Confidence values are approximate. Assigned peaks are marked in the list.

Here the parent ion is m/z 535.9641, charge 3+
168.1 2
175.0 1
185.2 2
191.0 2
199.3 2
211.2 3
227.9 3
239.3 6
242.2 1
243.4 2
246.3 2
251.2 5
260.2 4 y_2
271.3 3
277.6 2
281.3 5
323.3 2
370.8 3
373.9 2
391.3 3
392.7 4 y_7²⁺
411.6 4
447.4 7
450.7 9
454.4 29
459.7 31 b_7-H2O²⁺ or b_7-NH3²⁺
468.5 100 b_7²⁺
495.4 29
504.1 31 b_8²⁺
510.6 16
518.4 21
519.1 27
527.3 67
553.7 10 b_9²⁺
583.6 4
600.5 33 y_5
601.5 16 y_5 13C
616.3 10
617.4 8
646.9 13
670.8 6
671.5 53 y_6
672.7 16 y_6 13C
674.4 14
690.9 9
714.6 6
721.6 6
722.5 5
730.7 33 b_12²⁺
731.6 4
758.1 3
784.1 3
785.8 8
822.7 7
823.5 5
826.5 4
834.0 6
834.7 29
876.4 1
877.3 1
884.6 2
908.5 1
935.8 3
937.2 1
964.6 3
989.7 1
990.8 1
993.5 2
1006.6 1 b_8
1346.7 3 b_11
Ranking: {"YRLDC[+57.0215]NLAVQLLK": "99%"}
Mods: carbamidomethylation on C5 | Monoisotopic mass: 1604.8708 Da | Share of listed intensity explained: 44% | Bond coverage: 6 of 12 | Protein: Tight junction-associated protein 1 (TJAP1, Q5JTD0) | Taxon: Homo sapiens | Measured neutral mass: 1604.870 Da | Order not shown by the fragments: Y1-N6, Q10-L11

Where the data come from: organism=Homo sapiens. Sample details: strain: MCF-7; material: cells; extract: immunoprecipitate, in-gel trypsin digest. Proteins were subjected to digestion with trypsin. The fragment scans are low resolution (about ±0.5 m/z).